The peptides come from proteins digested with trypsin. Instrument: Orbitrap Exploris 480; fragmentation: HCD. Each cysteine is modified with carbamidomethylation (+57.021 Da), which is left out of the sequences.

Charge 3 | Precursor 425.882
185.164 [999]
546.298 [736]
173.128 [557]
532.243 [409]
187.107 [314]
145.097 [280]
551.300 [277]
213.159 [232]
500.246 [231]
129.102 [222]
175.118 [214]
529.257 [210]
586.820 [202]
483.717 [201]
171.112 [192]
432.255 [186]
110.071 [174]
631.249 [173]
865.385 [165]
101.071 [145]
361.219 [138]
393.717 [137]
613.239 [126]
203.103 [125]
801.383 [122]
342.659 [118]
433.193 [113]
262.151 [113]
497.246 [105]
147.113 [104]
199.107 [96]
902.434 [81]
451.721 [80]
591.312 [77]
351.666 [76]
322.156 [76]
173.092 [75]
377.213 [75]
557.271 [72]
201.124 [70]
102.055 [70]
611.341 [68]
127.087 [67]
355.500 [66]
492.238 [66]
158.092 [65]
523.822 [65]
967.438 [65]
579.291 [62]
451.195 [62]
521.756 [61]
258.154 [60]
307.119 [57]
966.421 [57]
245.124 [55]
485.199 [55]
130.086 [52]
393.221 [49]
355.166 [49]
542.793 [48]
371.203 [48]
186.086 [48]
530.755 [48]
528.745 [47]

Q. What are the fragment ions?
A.
m/z 175.12: y1 +R
m/z 322.16: y2 +M(ox)
m/z 451.20: y3 +E
m/z 579.29: y4 +K
m/z 865.39: y7 +GND
m/z 433.19: y7^2+
m/z 966.42: y8 +T
m/z 483.72: y8^2+
m/z 532.24: y9^2+ +P
m/z 355.17: y9^3+
m/z 213.16: b2 +VI
m/z 158.09: y1-NH3
m/z 258.15: y2-CH4SO
m/z 801.38: y7-CH4SO
m/z 902.43: y8-CH4SO
m/z 451.72: y8-CH4SO^2+
m/z 500.25: y9-CH4SO^2+
m/z 185.16: a2
m/z 485.20: int(PTGND)
m/z 102.06: E immonium

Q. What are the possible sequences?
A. VIPTGNDKEM(ox)R
Certainty: 0.99
Likely interfering peptide: TGHSM(ox)TVNAVSR, 3+, precursor 425.88. Ions: y2 262.15, y3 361.22, y4 432.26, y5 546.30, b6 631.25